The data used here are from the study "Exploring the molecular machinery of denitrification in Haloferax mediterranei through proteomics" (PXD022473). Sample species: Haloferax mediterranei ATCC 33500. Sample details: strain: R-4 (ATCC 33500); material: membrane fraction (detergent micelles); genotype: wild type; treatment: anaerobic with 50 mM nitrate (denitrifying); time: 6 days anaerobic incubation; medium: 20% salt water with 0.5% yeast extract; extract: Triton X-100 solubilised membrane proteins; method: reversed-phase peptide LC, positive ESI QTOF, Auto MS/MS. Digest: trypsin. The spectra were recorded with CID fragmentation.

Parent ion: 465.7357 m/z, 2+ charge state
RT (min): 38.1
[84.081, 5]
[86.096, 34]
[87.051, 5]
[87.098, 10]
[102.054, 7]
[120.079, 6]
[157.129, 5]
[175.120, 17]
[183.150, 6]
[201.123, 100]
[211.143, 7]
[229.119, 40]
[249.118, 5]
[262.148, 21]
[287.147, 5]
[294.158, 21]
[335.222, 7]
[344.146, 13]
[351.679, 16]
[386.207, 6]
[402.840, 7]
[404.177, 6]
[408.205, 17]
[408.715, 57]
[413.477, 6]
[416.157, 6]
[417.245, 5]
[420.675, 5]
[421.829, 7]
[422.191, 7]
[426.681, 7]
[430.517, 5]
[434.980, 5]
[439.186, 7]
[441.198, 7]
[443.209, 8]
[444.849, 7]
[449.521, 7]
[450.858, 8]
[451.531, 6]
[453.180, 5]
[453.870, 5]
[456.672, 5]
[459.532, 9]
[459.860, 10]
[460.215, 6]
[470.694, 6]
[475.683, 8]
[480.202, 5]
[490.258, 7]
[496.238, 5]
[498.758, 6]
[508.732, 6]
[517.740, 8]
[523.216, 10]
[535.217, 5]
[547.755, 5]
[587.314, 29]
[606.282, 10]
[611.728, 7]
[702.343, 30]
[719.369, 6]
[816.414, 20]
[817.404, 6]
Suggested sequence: DIDPLN[Deamidated]SR (confidence 0.90)
Modifications: deamidation on N6; Monoisotopic mass: 929.4454 Da; Matched intensity: 47%; Backbone bonds with an ion: 5 of 7; Protein match: (4Fe-4S)-binding protein (nuoI, I3R388); Protein positions: 128-135
Explained peaks: 86.096: imm(L/I), 175.120: y1, 183.150: int. PL-CO, 201.123: a2, 211.143: int. PL, 229.119: b2, 262.148: y2, 294.158: y5++, 344.146: b3, 351.679: y6++, 441.198: b4, 490.258: y4, 587.314: y5, 702.343: y6